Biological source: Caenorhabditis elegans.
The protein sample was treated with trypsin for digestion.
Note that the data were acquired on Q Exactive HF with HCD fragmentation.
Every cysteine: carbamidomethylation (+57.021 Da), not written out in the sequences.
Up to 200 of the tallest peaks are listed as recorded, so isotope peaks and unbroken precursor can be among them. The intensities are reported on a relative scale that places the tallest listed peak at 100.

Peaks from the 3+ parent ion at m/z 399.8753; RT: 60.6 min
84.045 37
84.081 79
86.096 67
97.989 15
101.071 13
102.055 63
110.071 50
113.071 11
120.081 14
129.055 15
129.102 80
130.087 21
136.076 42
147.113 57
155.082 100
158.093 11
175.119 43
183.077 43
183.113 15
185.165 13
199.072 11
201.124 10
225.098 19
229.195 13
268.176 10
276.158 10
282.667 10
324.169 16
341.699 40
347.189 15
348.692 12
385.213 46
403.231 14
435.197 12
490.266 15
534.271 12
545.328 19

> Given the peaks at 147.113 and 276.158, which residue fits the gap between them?
Taking the difference yields 129.045, in agreement with glutamate (E), residue mass 129.043.

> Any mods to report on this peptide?
Nope.

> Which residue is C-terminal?
Lysine, i.e. K.

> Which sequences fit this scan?
EAEVSHVVAEK
Probability correct: 0.99
Other possibilities: n/a

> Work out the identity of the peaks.
147.11: y1 | 276.16: y2 | 347.19: y3 | 545.33: y5 | 341.70: y6++ | 385.21: y7++ | 129.10: y1-H2O | 130.09: y1-NH3 | 490.27: y9-H2O++ | 183.08: b2-H2O | 102.06: a1 | 324.17: VSH internal | 84.05: Imm-E-H2O | 84.08: Imm-K-NH3 | 110.07: Imm-H

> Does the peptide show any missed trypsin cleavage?
No missed cleavages.

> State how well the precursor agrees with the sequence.
The theoretical value, m/z 399.8752, yields a relative error of +0.3 ppm.